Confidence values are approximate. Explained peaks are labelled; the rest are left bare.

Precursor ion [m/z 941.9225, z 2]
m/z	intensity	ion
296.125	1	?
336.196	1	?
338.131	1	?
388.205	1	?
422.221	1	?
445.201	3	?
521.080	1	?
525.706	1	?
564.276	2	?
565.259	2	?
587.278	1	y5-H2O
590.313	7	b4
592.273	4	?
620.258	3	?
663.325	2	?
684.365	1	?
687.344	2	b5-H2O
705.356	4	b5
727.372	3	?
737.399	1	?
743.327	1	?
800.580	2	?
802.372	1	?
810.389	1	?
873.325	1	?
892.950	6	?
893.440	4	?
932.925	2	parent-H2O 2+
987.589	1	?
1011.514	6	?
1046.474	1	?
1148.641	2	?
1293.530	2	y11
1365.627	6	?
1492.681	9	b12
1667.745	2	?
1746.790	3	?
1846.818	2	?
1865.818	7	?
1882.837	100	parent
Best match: YRNRDEGSYHVDESR
Est. probability: 0.60
Lower-ranked matches: nothing close

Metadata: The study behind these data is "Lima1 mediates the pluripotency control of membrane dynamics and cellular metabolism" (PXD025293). The sample was taken from Mus musculus. Conditions of this sample: treatment: proximity-dependent biotinylation of Lima1 interactors; extract: anti-biotin antibody enrichment of biotinylated peptides. For digestion, trypsin was used. Instrument for these spectra: timsTOF Pro. These are deconvoluted peaks, so an ion of higher charge, the precursor included, can appear at its 1+ m/z.